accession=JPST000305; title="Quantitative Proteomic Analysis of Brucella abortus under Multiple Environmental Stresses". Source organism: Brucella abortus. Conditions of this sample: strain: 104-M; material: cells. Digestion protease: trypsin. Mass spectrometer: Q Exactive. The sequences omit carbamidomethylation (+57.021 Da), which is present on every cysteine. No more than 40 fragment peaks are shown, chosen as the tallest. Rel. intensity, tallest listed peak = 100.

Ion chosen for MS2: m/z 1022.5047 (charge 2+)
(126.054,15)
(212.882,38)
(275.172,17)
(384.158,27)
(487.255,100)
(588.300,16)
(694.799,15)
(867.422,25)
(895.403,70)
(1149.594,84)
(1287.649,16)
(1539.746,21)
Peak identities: y3 = 275.172, b3 = 384.158, y5 = 487.255, y6 = 588.300, a7 = 867.422, b7 = 895.403, y11 = 1149.594, b13-H2O = 1539.746
First choice: YYGVQFHPEVVHTPDGAK
Match probability: 0.90
Other contenders: n/a
PTMs: none
Monoisotopic mass: 2042.9850 Da
Error: +4.8 ppm
Share of listed intensity explained: 81%
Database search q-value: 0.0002
Species: Brucella abortus
Precursor neutral mass: 2042.995 Da